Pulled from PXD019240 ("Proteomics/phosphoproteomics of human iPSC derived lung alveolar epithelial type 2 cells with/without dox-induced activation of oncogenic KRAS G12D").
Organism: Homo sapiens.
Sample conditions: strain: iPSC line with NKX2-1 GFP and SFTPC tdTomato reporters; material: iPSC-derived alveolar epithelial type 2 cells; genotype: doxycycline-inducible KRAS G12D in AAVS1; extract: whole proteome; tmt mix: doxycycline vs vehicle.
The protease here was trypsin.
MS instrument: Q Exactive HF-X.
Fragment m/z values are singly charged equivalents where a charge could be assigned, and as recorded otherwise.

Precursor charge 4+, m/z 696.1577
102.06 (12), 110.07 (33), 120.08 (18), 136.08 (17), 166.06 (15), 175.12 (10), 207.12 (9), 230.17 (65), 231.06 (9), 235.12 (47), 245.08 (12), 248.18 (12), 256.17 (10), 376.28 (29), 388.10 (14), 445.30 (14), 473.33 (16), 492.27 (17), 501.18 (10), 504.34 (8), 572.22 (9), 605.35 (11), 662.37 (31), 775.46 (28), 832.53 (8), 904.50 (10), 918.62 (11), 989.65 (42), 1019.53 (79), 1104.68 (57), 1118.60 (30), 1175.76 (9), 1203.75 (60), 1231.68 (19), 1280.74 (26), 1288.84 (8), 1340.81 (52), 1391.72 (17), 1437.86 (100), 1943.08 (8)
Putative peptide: (+229.16)-FDLGLEDVLIPHVDAGK(+229.16)GAK(+229.16)
ID confidence: confident
Modified residues: a TMT 6/10/11-plex tag on the N-terminus, a TMT 6/10/11-plex tag on K17 and a TMT 6/10/11-plex tag on K20
Elemental formula: C119[13C]12H212N27[15N]3O35
Monoisotopic mass: 2780.6045 Da
Precursor mass error: -1.0 ppm
Share of listed intensity explained: 80%
Backbone bonds with an ion: 16 of 19
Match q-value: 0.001
Protein: Mannosyl-oligosaccharide 1,2-alpha-mannosidase IB (MAN1A2, O60476)
Residues: 66-85
Observed mass: 2780.602 Da
Order taken from the database: F1-D2, G16-K17, G18-A19
Fragment annotation: 376.28 (y_1), 504.34 (y_3), 918.62 (y_5), 989.65 (y_6), 1104.68 (y_7), 1203.75 (y_8), 1340.81 (y_9), 1437.86 (y_10), 832.53 (y_12++), 492.27 (b_2), 605.35 (b_3), 662.37 (b_4), 775.46 (b_5), 904.50 (b_6), 1019.53 (b_7), 1118.60 (b_8), 1231.68 (b_9), 207.12 (internal-PH-CO), 235.12 (internal-PH), 245.08 (internal-ED), 102.06 (imm(E)), 110.07 (imm(H)), 120.08 (imm(F)), 230.17 (whole tag)